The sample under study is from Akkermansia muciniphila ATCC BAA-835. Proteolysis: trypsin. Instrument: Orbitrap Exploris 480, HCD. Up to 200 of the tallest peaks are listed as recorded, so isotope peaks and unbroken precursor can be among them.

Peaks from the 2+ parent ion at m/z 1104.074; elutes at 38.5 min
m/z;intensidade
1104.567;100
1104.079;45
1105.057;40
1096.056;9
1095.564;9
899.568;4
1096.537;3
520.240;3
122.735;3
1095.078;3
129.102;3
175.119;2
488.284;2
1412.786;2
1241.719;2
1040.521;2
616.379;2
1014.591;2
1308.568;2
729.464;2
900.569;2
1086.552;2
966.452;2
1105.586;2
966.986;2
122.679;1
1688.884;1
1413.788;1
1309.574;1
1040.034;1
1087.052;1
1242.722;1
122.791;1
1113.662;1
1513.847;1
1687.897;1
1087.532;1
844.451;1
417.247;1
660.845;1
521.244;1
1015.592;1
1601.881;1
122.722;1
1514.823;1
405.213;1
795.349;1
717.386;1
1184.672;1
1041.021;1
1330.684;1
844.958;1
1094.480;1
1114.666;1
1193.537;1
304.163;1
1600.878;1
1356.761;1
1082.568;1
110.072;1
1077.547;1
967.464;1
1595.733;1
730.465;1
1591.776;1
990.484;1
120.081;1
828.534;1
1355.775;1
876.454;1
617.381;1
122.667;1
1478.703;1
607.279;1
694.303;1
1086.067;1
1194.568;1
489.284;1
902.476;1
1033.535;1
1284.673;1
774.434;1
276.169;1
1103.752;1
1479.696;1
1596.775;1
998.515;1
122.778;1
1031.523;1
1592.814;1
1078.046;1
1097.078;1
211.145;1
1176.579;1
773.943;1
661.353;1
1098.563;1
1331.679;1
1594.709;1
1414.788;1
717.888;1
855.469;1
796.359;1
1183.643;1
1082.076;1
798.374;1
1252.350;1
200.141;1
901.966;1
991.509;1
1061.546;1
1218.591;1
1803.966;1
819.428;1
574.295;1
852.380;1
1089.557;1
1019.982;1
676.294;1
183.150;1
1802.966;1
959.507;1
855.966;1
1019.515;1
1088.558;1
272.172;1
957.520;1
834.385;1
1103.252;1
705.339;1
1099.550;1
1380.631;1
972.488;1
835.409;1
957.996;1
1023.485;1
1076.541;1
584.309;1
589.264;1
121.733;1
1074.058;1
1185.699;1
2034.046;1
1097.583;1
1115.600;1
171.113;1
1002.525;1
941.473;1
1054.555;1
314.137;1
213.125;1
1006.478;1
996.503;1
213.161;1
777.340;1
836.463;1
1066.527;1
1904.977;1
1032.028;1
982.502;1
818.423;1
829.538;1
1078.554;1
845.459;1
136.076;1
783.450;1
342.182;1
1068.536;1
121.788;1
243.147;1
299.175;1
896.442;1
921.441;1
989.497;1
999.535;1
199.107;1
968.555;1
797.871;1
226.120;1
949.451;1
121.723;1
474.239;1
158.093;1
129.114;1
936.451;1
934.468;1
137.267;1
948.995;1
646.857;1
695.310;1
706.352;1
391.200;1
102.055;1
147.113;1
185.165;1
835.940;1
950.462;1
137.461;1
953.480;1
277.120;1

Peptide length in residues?
The peptide has 21 residues.

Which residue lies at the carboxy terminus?
Arginine (R).

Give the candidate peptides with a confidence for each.
KFEDSSTGNGAVDAVIKAIER
ID confidence: 0.99
Next best: nothing close

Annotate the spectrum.
imm(E) 102.055, imm(F) 120.081, imm(R) 129.114, y1-NH3 158.093, int AV 171.113, y1 175.119, int VI-CO 185.165, int KA 200.141, int VI 213.161, b2 276.169, int FE 277.120, y2 304.163, b3 405.213, y3 417.247, y4 488.284, y4 13C 489.284, b4 520.240, b4 13C 521.244, b5-H2O 589.264, b5 607.279, y5 616.379, y5 13C 617.381, b6-H2O 676.294, b6 694.303, b6 13C 695.310, y6 729.464, y6 13C 730.465, b7-H2O 777.340, b7 795.349, b7 13C 796.359, y7 828.534, y7 13C 829.538, y17-NH3 2+ 835.940, y17 2+ 844.451, y17 2+ 13C 844.958, y17 2+ 13C2 845.459, b8 852.380, y8 899.568, y8 13C 900.569, y18 2+ 901.966, y9 1014.591, y9 13C 1015.592, y20-NH3 2+ 1031.523, y20-NH3 2+ 13C 1032.028, y20 2+ 1040.034, b11 1094.480, precursor-H2O 2+ 1095.078, precursor-NH3 2+ 1095.564, precursor-NH3 2+ 13C 1096.056, y10 1113.662, y10 13C 1114.666, b12 1193.537, y12 1241.719, y12 13C 1242.722, b13 1308.568, b13 13C 1309.574, y13 1355.775, y14 1412.786, y14 13C 1413.788, y14 13C2 1414.788, b15 1478.703, b15 13C 1479.696, y15 1513.847, b16 1591.776, y16 1600.878, y16 13C 1601.881, y17 1687.897